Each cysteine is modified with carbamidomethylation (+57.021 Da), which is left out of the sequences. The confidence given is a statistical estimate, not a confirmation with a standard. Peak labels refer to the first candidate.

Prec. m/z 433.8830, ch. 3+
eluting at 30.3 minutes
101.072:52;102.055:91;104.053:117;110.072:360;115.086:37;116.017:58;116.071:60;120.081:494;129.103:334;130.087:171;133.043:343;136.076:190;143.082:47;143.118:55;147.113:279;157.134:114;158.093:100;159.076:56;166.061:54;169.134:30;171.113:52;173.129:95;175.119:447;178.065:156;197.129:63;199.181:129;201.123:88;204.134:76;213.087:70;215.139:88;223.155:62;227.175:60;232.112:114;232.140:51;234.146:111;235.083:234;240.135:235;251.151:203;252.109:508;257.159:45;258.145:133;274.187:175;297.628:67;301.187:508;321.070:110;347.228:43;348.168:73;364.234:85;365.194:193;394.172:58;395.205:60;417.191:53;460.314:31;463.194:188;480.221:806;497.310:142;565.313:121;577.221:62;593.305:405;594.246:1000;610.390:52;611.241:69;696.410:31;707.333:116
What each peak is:
110.072  imm. H
133.043  imm. C(cam)
158.093  y1-17
175.119  y1
199.181  internal IL-28
223.155  internal HL-28
227.175  internal IL
235.083  b2-17
251.151  internal HL
252.109  b2
257.159  y2-17
274.187  y2
297.628  y4^2
321.070  internal CC
348.168  b3-17
365.194  b3
417.191  y3-17
463.194  b4-17
480.221  b4
565.313  a5
577.221  y4-17
593.305  b5
594.246  y4
707.333  y5
Call: NHLDILCCVR (confidence 0.99)
Formula: C53H90N18O16S2
Calculated mass: 1298.6224 Da
Mass error: +3.7 ppm
Share of listed intensity explained: 56%
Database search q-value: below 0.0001
Stretches of unproven order: N1-H2

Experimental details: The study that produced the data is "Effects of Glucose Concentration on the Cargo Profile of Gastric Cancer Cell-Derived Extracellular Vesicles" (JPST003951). Biological source: Mus musculus. The sample: strain: GAN-KP gastric cancer cells; material: extracellular vesicles from conditioned medium. Proteolysis was carried out with trypsin. The mass spectrometer was Q Exactive.